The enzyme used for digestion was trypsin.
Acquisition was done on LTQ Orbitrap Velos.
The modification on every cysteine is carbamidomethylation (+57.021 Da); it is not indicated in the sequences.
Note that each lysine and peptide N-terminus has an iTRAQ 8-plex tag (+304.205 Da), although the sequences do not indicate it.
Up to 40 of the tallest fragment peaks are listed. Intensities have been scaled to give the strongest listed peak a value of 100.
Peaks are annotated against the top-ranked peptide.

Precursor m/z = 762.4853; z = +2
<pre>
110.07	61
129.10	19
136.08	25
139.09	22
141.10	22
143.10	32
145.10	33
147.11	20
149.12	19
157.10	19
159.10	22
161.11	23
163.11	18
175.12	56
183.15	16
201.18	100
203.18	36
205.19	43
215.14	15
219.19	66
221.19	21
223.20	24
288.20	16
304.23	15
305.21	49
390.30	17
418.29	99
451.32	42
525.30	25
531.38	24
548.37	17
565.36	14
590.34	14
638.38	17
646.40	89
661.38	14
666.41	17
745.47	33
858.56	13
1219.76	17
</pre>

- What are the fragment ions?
  - b1, 418.29
- b3, 646.40
- whole tag, 305.21
- y1, 451.32
- b4, 745.47
- b2, 531.38
- a1, 390.30
- y3, 666.41
- y2, 565.36
- b5, 858.56

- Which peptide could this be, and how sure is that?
  LLDVLTNK
Posterior probability: 0.99
Could also be: nothing close